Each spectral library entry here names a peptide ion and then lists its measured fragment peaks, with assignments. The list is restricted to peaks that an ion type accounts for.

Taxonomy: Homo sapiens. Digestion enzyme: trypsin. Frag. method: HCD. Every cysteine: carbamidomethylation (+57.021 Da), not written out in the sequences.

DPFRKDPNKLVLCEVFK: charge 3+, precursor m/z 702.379
120.081, 55 Imm-F
129.102, 100 y1-H2O
130.086, 24 y1-NH3
147.113, 53 y1
185.164, 13 internal LV-CO
212.102, 21 internal PN
213.160, 10 internal LV
290.081, 8 internal CE
294.181, 51 y2
340.197, 22 internal PNK
389.147, 11 internal CEV
393.250, 14 y3
403.164, 10 internal LCE
453.281, 14 internal PNKL
502.230, 16 internal VLCE
522.290, 8 y4
541.276, 11 b9-NH3(2+)
549.786, 34 b9(2+)
568.331, 11 y9(2+)
597.325, 18 b10-H2O(2+)
597.821, 24 b10-NH3(2+)
606.330, 24 b10(2+)
644.351, 86 b5
655.864, 18 b11(2+)
664.035, 77 y16(3+)
673.877, 67 y11(2+)
682.321, 33 y5
696.703, 14 prec-NH3(3+)
712.410, 9 b12(2+)
759.377, 83 b6
795.405, 67 y6
856.941, 12 b14(2+)
894.474, 98 y7
906.473, 11 b15(2+)
970.473, 8 b8
1007.558, 63 y8
1135.654, 10 y9
How sure: high

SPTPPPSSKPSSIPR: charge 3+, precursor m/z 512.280
157.097, 20 a2
171.113, 6 internal PT-CO
175.119, 6 y1
181.097, 7 internal PT-H2O
185.092, 24 b2
199.108, 6 internal PT
216.135, 5 internal SK
286.138, 5 b3
328.689, 15 y6(2+)
379.197, 5 internal PPPS
417.235, 6 y12(3+)
528.296, 35 y10(2+)
559.321, 9 y5
576.822, 100 y11(2+)
625.352, 28 y12(2+)
656.373, 68 y6
1055.590, 26 y10
1152.647, 8 y11
How sure: high